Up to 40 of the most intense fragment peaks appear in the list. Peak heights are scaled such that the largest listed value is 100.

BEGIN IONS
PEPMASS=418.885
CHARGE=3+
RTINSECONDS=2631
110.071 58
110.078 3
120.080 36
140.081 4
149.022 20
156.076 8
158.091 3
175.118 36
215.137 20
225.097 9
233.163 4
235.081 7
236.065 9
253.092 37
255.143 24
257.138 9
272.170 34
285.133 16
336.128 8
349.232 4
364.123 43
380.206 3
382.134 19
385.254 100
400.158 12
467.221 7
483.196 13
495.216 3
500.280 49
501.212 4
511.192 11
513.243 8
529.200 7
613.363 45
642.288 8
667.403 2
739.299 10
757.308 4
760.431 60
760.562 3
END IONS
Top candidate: IEDHFIDLPR, probability 99%
PTMs: none; Matched intensity: 85%; Bond coverage: 6 of 9; From protein: KATNB1-like protein 1 (KATNBL1, Q9H079); Taxon: Homo sapiens; Residues whose order the peaks leave open: I1-H4
Assigned peaks:
385.254: y3
760.431: y6
110.071: imm(H)
500.280: y4
613.363: y5
364.123: EDH-H2O internal
253.092: DH internal
120.080: imm(F)
175.118: y1
272.170: y2
255.143: y2-NH3
215.137: a2
382.134: EDH internal
285.133: HF internal
400.158: DHF internal
225.097: DH-CO internal
257.138: HF-CO internal
642.288: b5
513.243: DHFI internal
467.221: a4
529.200: EDHF internal
495.216: b4
158.091: y1-NH3

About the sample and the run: This sample is of Homo sapiens origin. The digest was prepared with trypsin. Which fragmentation method? HCD.